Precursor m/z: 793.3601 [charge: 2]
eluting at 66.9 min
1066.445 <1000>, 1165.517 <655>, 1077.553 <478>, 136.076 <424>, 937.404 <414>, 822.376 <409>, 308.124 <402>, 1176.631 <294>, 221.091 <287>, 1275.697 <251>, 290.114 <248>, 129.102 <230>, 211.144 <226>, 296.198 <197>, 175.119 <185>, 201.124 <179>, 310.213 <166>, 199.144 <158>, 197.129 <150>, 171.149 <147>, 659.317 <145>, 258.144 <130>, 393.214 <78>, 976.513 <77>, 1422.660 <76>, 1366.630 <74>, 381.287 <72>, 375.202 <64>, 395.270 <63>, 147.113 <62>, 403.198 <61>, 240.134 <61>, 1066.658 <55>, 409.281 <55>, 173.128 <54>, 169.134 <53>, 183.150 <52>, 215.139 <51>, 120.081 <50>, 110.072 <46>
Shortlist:
1) YGSLVEDYYTGYR: high
PTMs: none
Molecular formula: C73H100N16O24
Calculated monoisotopic mass: 1584.7096 Da
Error: -2.5 ppm
Matched intensity: 60%
Cleavages seen: 9 of 12
Source protein: Cellulose synthase (UDP-forming) (A0A3Q7HWX2)
Observed mass: 1584.706 Da
Order not fixed by the main ion series: Y9-Y12
Matched peaks:
immonium Y: 136.076
internal SL-CO: 173.128
y1: 175.119
internal SL: 201.124
b2: 221.091
internal GSL-H2O: 240.134
internal GSL: 258.144
b3-H2O: 290.114
b3: 308.124
b4-H2O: 403.198
y5: 659.317
y6: 822.376
y7: 937.404
y8: 1066.445
y9: 1165.517
y12: 1422.660

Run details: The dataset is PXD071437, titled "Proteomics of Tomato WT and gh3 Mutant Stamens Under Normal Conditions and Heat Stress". The biological material was derived from Solanum lycopersicum. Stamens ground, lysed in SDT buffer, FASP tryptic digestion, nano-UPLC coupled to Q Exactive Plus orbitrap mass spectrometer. Protease: trypsin.